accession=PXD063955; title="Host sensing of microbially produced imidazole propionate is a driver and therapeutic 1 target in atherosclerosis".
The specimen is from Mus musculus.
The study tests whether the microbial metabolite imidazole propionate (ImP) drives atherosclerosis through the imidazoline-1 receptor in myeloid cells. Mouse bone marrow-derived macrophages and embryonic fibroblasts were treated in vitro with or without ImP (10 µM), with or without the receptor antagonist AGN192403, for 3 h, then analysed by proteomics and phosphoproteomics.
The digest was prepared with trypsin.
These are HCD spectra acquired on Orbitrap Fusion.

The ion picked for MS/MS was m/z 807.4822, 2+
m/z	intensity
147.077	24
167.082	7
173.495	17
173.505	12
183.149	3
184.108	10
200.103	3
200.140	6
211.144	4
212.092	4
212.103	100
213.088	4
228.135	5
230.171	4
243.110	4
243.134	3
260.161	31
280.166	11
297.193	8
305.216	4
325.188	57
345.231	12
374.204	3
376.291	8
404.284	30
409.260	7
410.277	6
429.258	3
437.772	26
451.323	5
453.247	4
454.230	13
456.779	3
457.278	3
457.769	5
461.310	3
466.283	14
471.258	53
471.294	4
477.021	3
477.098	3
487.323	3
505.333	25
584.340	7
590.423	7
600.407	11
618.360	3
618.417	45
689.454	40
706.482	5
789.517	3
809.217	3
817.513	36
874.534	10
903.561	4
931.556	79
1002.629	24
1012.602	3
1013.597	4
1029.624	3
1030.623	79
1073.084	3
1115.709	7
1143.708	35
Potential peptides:
1. [TMTpro]-VTIAQGGVLPNIQ, near certain
Modifications: a TMTpro tag on the N-terminus | Theoretical neutral mass: 1612.9473 Da | Explained intensity: 81% | Bond coverage: 12 of 12 | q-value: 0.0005 | Order taken from the database: none
Annotated peaks:
147.077	24	y1
167.082	7	?
173.495	17	?
173.505	12	?
183.149	3	int. LP-28
184.108	10	int. PN-28
200.103	3	int. AQ
200.140	6	int. NI-28
211.144	4	int. LP
212.092	4	?
212.103	100	int. PN
213.088	4	?
228.135	5	int. NI
230.171	4	?
243.110	4	int. QGG
243.134	3	y2-17
260.161	31	y2
280.166	11	?
297.193	8	?
305.216	4	cleaved tag
325.188	57	int. LPN
345.231	12	?
374.204	3	y3
376.291	8	a1
404.284	30	b1
409.260	7	?
410.277	6	?
429.258	3	?
437.772	26	?
451.323	5	?
453.247	4	y4-18
454.230	13	y4-17
456.779	3	?
457.278	3	?
457.769	5	?
461.310	3	?
466.283	14	?
471.258	53	y4
471.294	4	?
477.021	3	?
477.098	3	?
487.323	3	b2-18
505.333	25	b2
584.340	7	y5
590.423	7	a3
600.407	11	b3-18
618.360	3	?
618.417	45	b3
689.454	40	b4
706.482	5	?
789.517	3	a5
809.217	3	?
817.513	36	b5
874.534	10	b6
903.561	4	a7
931.556	79	b7
1002.629	24	a8
1012.602	3	?
1013.597	4	b8-17
1029.624	3	?
1030.623	79	b8
1073.084	3	?
1115.709	7	a9
1143.708	35	b9